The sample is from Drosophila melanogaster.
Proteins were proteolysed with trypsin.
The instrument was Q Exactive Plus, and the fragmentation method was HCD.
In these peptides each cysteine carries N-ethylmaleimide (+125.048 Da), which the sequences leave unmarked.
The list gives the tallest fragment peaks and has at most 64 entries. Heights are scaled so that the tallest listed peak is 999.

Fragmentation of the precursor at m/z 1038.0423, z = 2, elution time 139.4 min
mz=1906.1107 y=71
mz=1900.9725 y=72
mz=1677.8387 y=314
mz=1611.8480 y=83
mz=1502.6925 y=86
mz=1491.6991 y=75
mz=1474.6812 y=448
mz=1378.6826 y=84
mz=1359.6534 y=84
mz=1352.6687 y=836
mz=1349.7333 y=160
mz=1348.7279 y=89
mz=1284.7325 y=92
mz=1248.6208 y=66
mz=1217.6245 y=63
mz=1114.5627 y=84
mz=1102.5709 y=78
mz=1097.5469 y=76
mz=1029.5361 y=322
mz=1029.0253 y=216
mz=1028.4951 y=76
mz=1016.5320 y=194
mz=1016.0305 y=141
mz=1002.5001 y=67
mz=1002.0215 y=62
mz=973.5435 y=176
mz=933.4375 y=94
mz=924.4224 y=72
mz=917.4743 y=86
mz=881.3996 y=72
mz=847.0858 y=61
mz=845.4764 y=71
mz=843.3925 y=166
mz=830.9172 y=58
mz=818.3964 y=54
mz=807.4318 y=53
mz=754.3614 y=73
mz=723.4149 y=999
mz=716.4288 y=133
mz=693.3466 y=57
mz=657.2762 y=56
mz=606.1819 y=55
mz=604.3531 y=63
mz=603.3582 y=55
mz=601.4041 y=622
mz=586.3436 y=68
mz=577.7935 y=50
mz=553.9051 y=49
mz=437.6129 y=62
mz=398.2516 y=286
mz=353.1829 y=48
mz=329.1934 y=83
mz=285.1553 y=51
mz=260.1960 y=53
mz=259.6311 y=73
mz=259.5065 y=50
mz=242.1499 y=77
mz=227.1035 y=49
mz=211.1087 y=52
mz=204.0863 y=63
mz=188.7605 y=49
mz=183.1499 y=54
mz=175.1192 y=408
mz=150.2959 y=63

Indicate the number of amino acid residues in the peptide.
17 residues long.

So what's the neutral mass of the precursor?
It comes to 2074.070 Da, via (m/z − 1.00728) × 2.

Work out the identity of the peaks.
175.12 (y1 +R); 601.40 (y5); 716.43 (y6 +D); 845.48 (y7 +E); 1102.57 (y9 +QE); 1352.67 (y11 +SY); 1677.84 (y14 +PLD); 917.47 (y15(2+) +R); 242.15 (b2 +LQ); 398.25 (b3 +R); 723.41 (b6 +PLD); 1359.65 (b11); 1474.68 (b12 +D); 1900.97 (b16); 1248.62 (y10-NH3); 1029.54 (prec-NH3(2+))

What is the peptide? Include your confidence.
LQRPLDSYQEEDLTVLR, probability 99%

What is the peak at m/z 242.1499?
m/z 242.1499 represents b2, namely the first 2 residues (LQ), charge 1+.

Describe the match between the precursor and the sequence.
The m/z calculates to 1038.0420, so the error is +0.3 ppm.